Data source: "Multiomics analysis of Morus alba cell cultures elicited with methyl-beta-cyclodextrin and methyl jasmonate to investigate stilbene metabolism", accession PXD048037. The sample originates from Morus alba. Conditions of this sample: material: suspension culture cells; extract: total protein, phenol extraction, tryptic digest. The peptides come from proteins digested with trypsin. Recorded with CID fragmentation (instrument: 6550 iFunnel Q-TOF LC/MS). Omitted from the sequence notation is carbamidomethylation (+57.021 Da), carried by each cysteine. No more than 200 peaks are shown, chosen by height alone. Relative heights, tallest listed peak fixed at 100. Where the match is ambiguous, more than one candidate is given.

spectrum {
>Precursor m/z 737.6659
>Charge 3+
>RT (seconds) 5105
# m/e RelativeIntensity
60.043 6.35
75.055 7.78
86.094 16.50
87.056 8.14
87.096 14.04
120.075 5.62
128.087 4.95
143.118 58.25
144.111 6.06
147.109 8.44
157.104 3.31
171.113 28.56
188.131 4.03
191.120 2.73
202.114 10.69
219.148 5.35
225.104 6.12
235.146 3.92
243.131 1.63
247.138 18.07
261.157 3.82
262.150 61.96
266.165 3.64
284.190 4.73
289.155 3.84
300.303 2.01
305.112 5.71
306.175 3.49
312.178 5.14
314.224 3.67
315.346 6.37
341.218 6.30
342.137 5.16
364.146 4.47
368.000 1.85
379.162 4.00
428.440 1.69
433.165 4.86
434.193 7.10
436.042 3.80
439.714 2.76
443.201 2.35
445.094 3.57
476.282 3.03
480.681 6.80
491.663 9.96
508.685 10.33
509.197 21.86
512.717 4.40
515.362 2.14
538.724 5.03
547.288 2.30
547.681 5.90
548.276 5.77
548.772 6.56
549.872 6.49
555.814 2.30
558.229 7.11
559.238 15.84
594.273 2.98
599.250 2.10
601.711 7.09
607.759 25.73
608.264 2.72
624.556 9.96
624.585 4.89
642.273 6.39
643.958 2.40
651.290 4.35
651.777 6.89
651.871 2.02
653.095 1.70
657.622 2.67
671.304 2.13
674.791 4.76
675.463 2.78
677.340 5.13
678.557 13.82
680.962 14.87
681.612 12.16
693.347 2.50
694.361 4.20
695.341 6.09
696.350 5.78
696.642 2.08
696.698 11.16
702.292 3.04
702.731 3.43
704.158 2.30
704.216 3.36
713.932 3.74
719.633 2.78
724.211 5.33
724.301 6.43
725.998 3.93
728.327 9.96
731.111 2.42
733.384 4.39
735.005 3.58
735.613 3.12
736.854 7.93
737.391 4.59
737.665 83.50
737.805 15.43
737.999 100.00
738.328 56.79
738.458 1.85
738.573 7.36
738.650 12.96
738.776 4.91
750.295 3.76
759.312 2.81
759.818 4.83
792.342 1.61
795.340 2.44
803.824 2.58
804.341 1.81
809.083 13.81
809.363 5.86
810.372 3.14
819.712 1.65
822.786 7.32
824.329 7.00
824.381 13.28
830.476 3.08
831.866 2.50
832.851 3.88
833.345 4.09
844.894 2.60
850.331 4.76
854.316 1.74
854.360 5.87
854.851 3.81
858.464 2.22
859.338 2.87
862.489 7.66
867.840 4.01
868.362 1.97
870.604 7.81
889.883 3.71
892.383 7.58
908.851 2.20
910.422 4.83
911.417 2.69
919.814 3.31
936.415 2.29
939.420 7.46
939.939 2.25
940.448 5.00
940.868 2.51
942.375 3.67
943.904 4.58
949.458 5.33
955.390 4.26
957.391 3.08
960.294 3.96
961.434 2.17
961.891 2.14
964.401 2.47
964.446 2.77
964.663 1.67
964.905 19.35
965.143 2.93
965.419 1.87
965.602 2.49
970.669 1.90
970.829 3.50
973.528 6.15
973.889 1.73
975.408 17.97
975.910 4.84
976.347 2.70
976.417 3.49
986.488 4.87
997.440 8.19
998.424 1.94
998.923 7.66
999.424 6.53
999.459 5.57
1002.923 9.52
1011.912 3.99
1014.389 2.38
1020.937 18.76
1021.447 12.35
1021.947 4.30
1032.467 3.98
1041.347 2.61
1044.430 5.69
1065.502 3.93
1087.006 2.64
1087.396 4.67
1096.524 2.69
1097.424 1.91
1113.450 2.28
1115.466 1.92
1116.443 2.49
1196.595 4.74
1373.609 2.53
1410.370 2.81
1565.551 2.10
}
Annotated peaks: 262.150 (y2), 434.193 (y4), 547.288 (y5), 694.361 (y6), 809.363 (y7), 910.422 (y8), 997.440 (y9), 1096.524 (y10), 548.772 (y10^2), 674.791 (y12^2), 803.824 (y14^2), 854.360 (y15^2), 964.401 (y17^2), 1020.937 (y18^2), 680.962 (y18^3), 171.113 (b2), 341.218 (b4), 1115.466 (b10), 792.342 (y7-17), 955.390 (y17-18^2), 143.118 (a2), 737.665 (precursor^3), 86.094 (immonium L/I), 737.999 (precursor^3+i), 738.328 (precursor^3+2i), 810.372 (y7+i), 1021.447 (y18^2+i), 1021.947 (y18^2+2i)
ID: GILGYTEEDVVSTDFIGDSR with a potassium ion in place of a proton (+37.956 Da); the site is not settled (probable)
Protein match: glyceraldehyde-3-phosphate dehydrogenase (phosphorylating) (g3pdh, A0A1S6PVK8); Protein positions: 102-121; Measured neutral mass: 2209.976 Da